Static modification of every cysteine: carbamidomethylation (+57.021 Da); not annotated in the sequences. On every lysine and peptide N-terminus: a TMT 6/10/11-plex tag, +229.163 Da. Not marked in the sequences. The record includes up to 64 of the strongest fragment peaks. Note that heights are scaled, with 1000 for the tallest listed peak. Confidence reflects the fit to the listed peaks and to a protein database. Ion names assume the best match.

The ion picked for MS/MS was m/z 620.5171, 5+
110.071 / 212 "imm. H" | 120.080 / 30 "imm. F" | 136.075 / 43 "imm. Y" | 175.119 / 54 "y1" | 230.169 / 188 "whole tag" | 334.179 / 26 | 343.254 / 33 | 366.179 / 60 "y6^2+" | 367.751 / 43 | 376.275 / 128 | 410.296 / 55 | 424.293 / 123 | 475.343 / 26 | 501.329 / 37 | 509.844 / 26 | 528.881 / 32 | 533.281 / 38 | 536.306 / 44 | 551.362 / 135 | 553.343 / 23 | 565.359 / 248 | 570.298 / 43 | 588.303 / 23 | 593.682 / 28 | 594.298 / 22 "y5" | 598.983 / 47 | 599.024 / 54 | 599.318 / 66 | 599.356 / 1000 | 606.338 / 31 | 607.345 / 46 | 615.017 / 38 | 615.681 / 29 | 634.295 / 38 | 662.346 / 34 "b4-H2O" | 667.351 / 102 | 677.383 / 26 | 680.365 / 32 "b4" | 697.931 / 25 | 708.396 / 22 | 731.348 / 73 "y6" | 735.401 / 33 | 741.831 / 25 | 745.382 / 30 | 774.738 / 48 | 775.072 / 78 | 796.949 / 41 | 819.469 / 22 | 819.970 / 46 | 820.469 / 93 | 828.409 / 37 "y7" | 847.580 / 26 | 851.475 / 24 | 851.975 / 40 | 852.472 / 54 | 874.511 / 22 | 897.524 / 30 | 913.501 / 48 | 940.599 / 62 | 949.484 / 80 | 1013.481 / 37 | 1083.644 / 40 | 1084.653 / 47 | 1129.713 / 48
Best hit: VYMGHGGKPWVSDFNHPHYQAGR
Posterior probability: 60%
Measured neutral mass: 3097.549 Da

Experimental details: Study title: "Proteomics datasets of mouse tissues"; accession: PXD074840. This one is from Mus musculus. Recorded for this sample: strain: C57BL/6N; sex: male and female mixed in TMT set. The digestion used trypsin. These are HCD spectra acquired on Orbitrap Exploris 240.